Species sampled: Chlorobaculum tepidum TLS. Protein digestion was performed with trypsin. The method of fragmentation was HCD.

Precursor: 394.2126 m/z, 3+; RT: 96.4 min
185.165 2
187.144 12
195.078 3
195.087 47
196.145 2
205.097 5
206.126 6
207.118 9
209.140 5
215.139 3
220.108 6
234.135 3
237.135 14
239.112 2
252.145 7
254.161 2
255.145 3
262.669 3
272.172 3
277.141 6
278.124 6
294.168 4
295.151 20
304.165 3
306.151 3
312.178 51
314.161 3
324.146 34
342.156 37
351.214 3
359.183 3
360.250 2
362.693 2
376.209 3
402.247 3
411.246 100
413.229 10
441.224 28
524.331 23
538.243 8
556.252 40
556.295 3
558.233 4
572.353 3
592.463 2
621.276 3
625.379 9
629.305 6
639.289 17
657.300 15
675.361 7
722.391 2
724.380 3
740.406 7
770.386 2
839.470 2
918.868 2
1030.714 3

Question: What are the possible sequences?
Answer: HGFVDTIVHR
Probability correct: 99%
Other candidates: none

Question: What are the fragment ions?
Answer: 411.25 [y3], 312.18 [y2], 195.09 [b2], 556.25 [b5], 342.16 [b3], 324.15 [b3-18], 441.22 [b4], 524.33 [y4], 295.15 [y2-17], 639.29 [b6-18], 657.30 [b6], 237.14 [int(VH)], 187.14 [int(TI-28)], 413.23 [a4], 625.38 [y5], 538.24 [b5-18], 740.41 [y6], 629.31 [a6], 206.13 [y3^2], 205.10 [int(GF)], 209.14 [int(VH-28)], 294.17 [y2-18], 314.16 [a3], 215.14 [int(TI)], 262.67 [y4^2], 304.17 [int(GFV)], 722.39 [y6-18], 839.47 [y7], 770.39 [b7]

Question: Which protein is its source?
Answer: Acetyl-coenzyme A carboxylase carboxyl transferase subunit beta (accD, Q8KC71), residues 254 to 263.

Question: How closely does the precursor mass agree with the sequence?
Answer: The theoretical m/z is 394.2122, which gives an error of +0.9 ppm.

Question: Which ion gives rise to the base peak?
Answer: For m/z 411.246, the assignment is y3: the last 3 residues (VHR), charge 1+.